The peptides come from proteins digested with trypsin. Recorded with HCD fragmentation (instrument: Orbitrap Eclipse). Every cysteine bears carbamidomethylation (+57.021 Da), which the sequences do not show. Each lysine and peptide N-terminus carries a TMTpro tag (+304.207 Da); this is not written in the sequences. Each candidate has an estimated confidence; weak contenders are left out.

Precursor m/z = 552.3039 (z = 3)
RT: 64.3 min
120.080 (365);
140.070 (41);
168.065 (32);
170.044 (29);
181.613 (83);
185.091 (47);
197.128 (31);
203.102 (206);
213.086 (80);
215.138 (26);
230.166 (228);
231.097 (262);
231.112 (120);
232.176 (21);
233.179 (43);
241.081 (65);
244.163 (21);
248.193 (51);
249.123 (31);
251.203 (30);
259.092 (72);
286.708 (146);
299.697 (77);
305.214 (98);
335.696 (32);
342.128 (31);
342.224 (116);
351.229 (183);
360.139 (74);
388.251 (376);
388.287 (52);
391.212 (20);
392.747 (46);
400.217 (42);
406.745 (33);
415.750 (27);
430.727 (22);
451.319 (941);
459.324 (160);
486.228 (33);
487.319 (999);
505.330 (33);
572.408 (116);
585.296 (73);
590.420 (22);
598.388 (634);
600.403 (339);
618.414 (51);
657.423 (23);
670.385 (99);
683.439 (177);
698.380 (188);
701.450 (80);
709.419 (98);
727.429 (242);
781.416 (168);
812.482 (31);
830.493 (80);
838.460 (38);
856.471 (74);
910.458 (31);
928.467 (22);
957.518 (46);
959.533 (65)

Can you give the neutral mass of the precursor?
1653.890 Da, where the mass equals 3 times (m/z − 1.00728).

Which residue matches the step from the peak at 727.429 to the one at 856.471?
That is a gap of 129.042, so it matches glutamate (E) (residue mass 129.043).

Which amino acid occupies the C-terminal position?
Lysine, symbol K.

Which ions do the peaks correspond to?
y1 (451.319) | y2 (598.388) | y2++ (299.697) | y3 (727.429) | y4 (856.471) | y5 (957.518) | b1 (486.228) | b2 (585.296) | b3 (698.380) | b5 (928.467) | y3-H2O (709.419) | y4-H2O (838.460) | b2-H3PO4 (487.319) | b3-H3PO4 (600.403) | b4-H3PO4 (701.450) | b4-H2O (781.416) | b5-H3PO4 (830.493) | b5-H2O (910.458) | b6-H3PO4 (959.533) | a3 (670.385) | internal IT-H2O (197.128) | internal TE-CO (203.102) | internal TE-H2O (213.086) | internal IT (215.138) | internal TE (231.097) | internal EE-H2O (241.081) | internal EE (259.092) | internal TEE-H2O (342.128) | internal TEE (360.139) | Imm-F (120.080) | intact tag (305.214)

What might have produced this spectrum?
T(ph)VITEEFK
Assignment confidence: 0.99
Close rivals: none in contention

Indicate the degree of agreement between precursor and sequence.
m/z calculated: 552.3031. Resulting error: +1.4 ppm.

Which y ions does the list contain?
y1, y2, y3, y4 and y5.